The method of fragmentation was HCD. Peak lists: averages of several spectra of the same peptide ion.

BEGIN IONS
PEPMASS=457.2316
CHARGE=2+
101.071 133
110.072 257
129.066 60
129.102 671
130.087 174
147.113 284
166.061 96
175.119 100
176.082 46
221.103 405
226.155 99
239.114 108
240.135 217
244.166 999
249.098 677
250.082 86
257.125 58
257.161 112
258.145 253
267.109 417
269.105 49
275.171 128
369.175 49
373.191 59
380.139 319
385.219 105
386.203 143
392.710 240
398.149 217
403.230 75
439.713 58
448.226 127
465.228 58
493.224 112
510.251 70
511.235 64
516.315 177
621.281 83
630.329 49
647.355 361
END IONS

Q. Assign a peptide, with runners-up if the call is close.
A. EHMLQQK - very strong

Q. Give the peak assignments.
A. {"immonium Q": 101.071, "immonium H": 110.072, "y1-H2O": 129.102, "y1-NH3": 130.087, "y1": 147.113, "a2": 239.114, "b2-H2O": 249.098, "int(QQ)": 257.125, "y2-H2O": 257.161, "y2-NH3": 258.145, "b2": 267.109, "int(HM)": 269.105, "y2": 275.171, "int(MLQ)": 373.191, "b3-H2O": 380.139, "y3-H2O": 385.219, "y3-NH3": 386.203, "y6++": 392.710, "b3": 398.149, "y3": 403.230, "parent-H2O++": 448.226, "b4-H2O": 493.224, "int(HMLQ)": 510.251, "b4": 511.235, "y4": 516.315, "b5-H2O": 621.281, "y5-NH3": 630.329, "y5": 647.355}

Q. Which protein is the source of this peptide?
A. Protein translocase subunit SecF (secF, P0AG93), residues 304 to 310.

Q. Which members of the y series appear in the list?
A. y1, y2, y3, y4, y5 and y6.

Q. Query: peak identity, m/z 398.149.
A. The ion b3 gives the peak at m/z 398.149; it corresponds to the first 3 residues (EHM), charge 1+.